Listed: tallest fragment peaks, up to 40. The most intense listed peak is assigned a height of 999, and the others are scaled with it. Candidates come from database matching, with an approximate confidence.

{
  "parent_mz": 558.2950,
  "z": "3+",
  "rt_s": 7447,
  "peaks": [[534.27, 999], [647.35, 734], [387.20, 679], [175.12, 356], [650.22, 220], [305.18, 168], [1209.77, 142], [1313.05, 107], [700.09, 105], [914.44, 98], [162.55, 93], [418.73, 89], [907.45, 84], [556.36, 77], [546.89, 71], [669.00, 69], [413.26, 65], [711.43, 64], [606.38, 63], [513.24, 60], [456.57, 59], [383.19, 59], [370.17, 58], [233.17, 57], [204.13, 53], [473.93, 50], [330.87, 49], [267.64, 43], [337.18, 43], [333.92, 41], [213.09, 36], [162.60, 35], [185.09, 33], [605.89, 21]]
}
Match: DKWLTPDGLIFPDR
How sure: strong
Error: +0.7 ppm; Explained intensity: 60%; Backbone bonds with an ion: 4 of 13
Peaks accounted for:
175.12,y_1
185.09,PD-28 internal
213.09,PD internal
267.64,y_4(2+)
370.17,y_3-17
383.19,PDGL internal
387.20,y_3
534.27,y_4
647.35,y_5

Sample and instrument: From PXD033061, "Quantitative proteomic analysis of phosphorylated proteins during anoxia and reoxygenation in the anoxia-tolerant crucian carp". The material is from Carassius carassius. Conditions of this sample: material: brain; extract: phosphopeptides (TiO2 enrichment). Protease: trypsin. The spectra were recorded on Q Exactive.